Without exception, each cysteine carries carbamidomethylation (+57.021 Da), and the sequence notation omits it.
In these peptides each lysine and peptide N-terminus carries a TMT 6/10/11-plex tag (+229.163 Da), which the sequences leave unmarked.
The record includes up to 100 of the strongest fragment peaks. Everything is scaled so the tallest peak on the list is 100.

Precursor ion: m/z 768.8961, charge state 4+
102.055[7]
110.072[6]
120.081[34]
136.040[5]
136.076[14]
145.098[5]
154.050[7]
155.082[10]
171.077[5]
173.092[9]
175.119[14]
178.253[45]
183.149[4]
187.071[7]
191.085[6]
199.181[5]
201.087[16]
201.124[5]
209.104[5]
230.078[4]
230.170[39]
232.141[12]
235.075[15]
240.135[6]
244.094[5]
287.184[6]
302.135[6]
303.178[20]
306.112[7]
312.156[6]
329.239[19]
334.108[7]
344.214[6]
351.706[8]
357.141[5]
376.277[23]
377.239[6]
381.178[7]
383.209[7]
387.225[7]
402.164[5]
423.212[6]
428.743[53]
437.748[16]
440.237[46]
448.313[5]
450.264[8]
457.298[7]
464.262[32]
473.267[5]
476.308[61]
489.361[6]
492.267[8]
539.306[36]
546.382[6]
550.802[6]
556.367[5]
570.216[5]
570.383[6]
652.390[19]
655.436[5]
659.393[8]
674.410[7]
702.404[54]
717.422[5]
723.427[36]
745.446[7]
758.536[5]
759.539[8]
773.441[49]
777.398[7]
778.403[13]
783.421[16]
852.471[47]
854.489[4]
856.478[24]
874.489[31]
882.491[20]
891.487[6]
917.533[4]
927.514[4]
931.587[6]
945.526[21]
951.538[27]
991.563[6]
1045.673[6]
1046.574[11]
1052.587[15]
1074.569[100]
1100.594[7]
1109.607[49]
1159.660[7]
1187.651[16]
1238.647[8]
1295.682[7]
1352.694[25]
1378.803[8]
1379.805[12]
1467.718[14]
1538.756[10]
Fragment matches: {"175.119": "y1 +R", "232.141": "y2 +G", "303.178": "y3 +A", "440.237": "y4 +H", "539.306": "y5 +V", "652.390": "y6 +I", "723.427": "y7 +A", "852.471": "y8 +E", "951.538": "y9 +V", "1052.587": "y10 +T", "1109.607": "y11 +G", "1238.647": "y12 +E", "1295.682": "y13 +G", "1352.694": "y14 +G", "1467.718": "y15 +D", "1538.756": "y16 +A", "329.239": "b1 +V", "476.308": "b2 +F", "702.404": "b4 +PE", "773.441": "b5 +A", "874.489": "b6 +T", "945.526": "b7 +A", "1074.569": "b8 +E", "1187.651": "b9 +I", "423.212": "y4-NH3", "856.478": "b6-H2O", "927.514": "b7-H2O", "448.313": "a2", "674.410": "a4", "745.446": "a5", "917.533": "a7", "145.098": "AT-CO internal", "155.082": "AT-H2O internal", "173.092": "AT internal", "187.071": "AD internal", "201.087": "EA internal", "201.124": "IS internal", "209.104": "HA internal", "230.078": "DGG internal", "235.075": "SM[Oxidation] internal", "244.094": "ADG internal", "302.135": "EAT internal", "306.112": "SM[Oxidation]A internal", "334.108": "M[Oxidation]AD internal", "102.055": "imm(E)", "110.072": "imm(H)", "120.081": "imm(F)", "230.170": "tag ion"}
Interpretation: VFPEATAEIISM[Oxidation]ADGGEGTVEAIVHAGR
Conf.: 99%
Mods: oxidation on M12 | Theoretical neutral mass: 3071.5437 Da | Precursor mass error: +3.8 ppm | Intensity explained: 66% | Bond coverage: 24 of 27 | From protein: Glycerate kinase (Dhaf_3291, B8G2F9) | Position in protein: 30-57 | Taxon: Desulfitobacterium hafniense | Measured neutral mass: 3071.555 Da
Likely also present: FDIGDIVGIK (2+), giving y1 376.277, y2 489.361, b2 492.267, y3 546.382, y5 758.536, b5 777.398, b8 1046.574, b9 1159.660

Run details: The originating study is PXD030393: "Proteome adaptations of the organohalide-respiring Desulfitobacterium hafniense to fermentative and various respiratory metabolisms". Biological source: Desulfitobacterium hafniense DCB-2. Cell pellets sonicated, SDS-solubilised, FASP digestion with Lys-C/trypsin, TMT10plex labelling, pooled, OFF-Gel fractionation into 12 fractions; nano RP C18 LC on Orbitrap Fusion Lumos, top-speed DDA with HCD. The sample: strain: DCB-2; material: cells; extract: OFF-Gel peptide fraction; fraction: 01. The peptides result from digestion with trypsin. Spectra were recorded on Orbitrap Fusion Lumos using HCD fragmentation.